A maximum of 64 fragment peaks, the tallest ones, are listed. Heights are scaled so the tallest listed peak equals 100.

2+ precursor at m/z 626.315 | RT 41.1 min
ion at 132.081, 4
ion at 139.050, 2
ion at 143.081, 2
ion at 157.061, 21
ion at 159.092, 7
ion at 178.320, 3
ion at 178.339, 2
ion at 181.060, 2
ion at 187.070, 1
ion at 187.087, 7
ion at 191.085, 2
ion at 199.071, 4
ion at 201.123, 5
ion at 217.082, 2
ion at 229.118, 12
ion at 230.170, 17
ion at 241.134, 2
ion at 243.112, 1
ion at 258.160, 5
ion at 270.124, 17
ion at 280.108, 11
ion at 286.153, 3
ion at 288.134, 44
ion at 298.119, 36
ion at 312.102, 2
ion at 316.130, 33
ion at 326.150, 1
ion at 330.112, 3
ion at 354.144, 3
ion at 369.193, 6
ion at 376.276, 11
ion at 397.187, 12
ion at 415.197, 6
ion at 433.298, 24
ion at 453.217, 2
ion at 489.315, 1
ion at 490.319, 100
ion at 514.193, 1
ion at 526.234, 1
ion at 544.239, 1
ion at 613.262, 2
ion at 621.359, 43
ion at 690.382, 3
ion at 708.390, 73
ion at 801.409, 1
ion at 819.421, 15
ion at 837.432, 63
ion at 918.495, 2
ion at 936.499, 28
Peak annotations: 376.276 (y1 +K(+229.16)), 433.298 (y2 +G), 490.319 (y3 +G), 621.359 (y4 +M), 708.390 (y5 +S), 837.432 (y6 +E), 936.499 (y7 +V), 316.130 (b2 +EW), 415.197 (b3 +V), 544.239 (b4 +E), 690.382 (y5-18), 819.421 (y6-18), 918.495 (y7-18), 298.119 (b2-18), 397.187 (b3-18), 526.234 (b4-18), 613.262 (b5-18), 288.134 (a2), 199.071 (internal ES-18), 201.123 (internal VE-28), 217.082 (internal ES), 229.118 (internal VE), 258.160 (internal WV-28), 286.153 (internal WV), 159.092 (W immonium), 230.170 (tag ion)
Likeliest peptide: EWVESMGGK(+229.16) - confident, 99%
Intensity explained: 85%
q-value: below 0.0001
Order taken from the database: E1-W2

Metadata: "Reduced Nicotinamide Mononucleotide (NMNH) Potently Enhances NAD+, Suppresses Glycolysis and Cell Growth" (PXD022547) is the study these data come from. Species sampled: Homo sapiens. Conditions of this sample: material: cultured cells. Protein cleavage by trypsin. Instrument and fragmentation method: Orbitrap Fusion Lumos, HCD.